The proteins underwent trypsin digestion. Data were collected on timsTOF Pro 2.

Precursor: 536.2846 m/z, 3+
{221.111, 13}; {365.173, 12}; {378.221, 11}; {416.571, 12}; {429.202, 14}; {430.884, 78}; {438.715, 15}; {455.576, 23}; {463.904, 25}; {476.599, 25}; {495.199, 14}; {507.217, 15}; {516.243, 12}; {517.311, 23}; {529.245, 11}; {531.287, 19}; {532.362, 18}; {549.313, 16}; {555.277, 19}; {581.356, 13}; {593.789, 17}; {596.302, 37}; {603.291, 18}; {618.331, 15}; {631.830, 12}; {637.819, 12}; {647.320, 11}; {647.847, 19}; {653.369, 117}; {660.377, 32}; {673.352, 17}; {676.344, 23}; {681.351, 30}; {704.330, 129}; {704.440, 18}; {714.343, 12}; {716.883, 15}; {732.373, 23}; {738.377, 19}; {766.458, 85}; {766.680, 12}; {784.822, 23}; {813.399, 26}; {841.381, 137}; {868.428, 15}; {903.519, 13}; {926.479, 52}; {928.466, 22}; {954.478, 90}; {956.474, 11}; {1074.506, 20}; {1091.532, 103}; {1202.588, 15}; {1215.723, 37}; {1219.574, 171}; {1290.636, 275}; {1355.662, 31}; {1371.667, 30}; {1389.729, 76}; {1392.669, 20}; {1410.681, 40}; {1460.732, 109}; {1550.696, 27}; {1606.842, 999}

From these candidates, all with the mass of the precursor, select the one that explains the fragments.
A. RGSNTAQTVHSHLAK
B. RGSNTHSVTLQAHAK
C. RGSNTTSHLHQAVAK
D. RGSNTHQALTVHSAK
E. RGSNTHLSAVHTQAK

Option C. Matches (b and y ions) = 2 for A, 2 for B, 11 for C, 3 for D and 2 for E.

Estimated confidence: 0.99
Labelled peaks: prec = 1606.842, b12 = 1290.636, b11 = 1219.574, b8 = 841.381, b7 = 704.330, y6 = 653.369, b14 = 1460.732, b10 = 1091.532, b9 = 954.478, y7 = 766.458, a9 = 926.479, b13-H2O = 1371.667, a8 = 813.399, b10-NH3 = 1074.506, b11-NH3 = 1202.588, y8 = 903.519, b5 = 516.243